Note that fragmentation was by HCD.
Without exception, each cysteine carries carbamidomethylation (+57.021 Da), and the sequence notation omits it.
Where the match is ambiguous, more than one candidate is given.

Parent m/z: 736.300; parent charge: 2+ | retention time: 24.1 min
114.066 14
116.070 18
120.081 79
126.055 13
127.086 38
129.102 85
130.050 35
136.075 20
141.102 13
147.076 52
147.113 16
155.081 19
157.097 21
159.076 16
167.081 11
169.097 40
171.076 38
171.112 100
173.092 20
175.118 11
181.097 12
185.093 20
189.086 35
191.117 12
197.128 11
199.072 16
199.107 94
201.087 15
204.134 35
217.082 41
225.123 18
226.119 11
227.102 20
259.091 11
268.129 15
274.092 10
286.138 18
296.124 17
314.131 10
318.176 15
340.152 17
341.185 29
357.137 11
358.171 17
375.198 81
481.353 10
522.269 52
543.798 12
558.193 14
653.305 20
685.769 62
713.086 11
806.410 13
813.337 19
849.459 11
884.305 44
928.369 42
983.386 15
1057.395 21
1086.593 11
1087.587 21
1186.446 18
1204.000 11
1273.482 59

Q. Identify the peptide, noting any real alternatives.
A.
1. TPSEEDCMFGNGK	90%

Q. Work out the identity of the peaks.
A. [(120.081, "immonium F"), (129.102, "y1-H2O"), (147.113, "y1"), (157.097, "internal PS-CO"), (167.081, "internal PS-H2O"), (171.112, "a2"), (181.097, "b2-H2O"), (185.093, "internal PS"), (189.086, "internal SE-CO"), (199.072, "internal SE-H2O"), (199.107, "b2"), (204.134, "y2"), (217.082, "internal SE"), (259.091, "internal EE"), (268.129, "b3-H2O"), (286.138, "b3"), (318.176, "y3"), (358.171, "y4-NH3"), (375.198, "y4"), (522.269, "y5"), (653.305, "y6"), (685.769, "y12++"), (813.337, "y7"), (928.369, "y8"), (1057.395, "y9"), (1186.446, "y10"), (1273.482, "y11")]

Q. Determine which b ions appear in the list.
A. b2 and b3.